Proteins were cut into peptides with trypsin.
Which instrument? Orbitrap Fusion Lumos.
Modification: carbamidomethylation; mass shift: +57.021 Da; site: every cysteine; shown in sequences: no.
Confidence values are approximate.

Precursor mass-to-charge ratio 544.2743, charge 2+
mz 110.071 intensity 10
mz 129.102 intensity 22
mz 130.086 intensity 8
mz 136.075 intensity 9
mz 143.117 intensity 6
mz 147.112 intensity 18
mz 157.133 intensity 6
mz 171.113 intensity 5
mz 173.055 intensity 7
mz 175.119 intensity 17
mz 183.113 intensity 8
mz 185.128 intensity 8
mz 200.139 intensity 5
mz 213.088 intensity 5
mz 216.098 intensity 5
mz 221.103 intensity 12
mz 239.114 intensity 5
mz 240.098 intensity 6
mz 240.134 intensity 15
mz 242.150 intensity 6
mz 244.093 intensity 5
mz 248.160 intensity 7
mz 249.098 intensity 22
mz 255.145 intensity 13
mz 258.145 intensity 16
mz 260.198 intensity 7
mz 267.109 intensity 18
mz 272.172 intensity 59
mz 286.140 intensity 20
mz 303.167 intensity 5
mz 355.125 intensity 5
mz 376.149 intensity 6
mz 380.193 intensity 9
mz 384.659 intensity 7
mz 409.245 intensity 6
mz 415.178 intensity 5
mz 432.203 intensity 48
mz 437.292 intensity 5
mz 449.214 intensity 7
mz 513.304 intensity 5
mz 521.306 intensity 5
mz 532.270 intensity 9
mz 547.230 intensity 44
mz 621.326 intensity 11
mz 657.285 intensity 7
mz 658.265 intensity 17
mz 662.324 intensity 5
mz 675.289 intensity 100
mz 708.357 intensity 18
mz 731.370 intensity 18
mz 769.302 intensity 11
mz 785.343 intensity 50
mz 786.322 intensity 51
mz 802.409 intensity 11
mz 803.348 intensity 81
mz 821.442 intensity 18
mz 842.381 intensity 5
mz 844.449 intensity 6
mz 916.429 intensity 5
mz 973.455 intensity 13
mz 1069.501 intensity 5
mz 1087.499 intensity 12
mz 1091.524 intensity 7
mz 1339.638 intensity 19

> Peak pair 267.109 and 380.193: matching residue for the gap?
Peak-to-peak difference 113.084; matches leucine or isoleucine (L/I), residue mass 113.084.

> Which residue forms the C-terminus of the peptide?
Lysine, K.

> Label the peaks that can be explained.
y1 (147.112), y3 (409.245), y5 (621.326), y6 (708.357), y7 (821.442), b2 (267.109), b3 (380.193), y1-H2O (129.102), y1-NH3 (130.086), b2-H2O (249.098), b4-H2O (449.214), a2 (239.114), imm(H) (110.071), imm(Y) (136.075)

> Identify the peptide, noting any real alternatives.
{"EHLSPDYVK": "near certain"}

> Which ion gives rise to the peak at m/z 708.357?
Identity of m/z 708.357: y6 - the last 6 residues (SPDYVK), charge 1+.